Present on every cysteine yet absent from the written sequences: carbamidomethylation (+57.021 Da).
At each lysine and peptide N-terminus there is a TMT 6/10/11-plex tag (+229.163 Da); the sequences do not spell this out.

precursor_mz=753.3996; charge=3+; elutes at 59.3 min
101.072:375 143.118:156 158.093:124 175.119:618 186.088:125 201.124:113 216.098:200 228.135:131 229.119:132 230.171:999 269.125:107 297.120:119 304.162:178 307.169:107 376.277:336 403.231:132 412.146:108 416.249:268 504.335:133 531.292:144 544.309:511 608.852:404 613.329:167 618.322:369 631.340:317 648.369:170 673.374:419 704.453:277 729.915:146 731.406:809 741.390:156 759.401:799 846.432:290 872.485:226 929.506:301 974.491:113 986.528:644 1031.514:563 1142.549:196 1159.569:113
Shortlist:
#1 WQSQLGGLQGQDLSQVER (confidence 0.99)
Calculated mass: 2257.1654 Da | Mass error: +5.1 ppm | Intensity explained: 79% | Bond coverage: 17 of 17 | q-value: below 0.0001 | Source protein: Laminin subunit alpha-5 (Lama5, Q61001) | Residues: 2662-2679 | Protein's organism: Mus musculus | Measured neutral mass: 2257.177 Da | Residues whose order the peaks leave open: none
Marked peaks:
* 101.072 = imm. Q
* 158.093 = y1-NH3
* 175.119 = y1
* 186.088 = int QG
* 201.124 = int LS
* 216.098 = int QS
* 228.135 = int QV
* 229.119 = int DL
* 230.171 = intact tag
* 304.162 = y2
* 403.231 = y3
* 416.249 = b1
* 531.292 = y4
* 544.309 = b2
* 613.329 = b3-H2O
* 618.322 = y5
* 631.340 = b3
* 731.406 = y6
* 741.390 = b4-H2O
* 759.401 = b4
* 846.432 = y7
* 872.485 = b5
* 929.506 = b6
* 974.491 = y8
* 986.528 = b7
* 1031.514 = y9
* 1142.549 = y10-NH3
* 1159.569 = y10

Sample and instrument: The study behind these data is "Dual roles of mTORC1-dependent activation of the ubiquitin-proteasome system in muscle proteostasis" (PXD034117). Source organism: Mus musculus. Sample details: material: skeletal muscle. Proteins were proteolysed with trypsin. Instrument of acquisition: Q Exactive HF.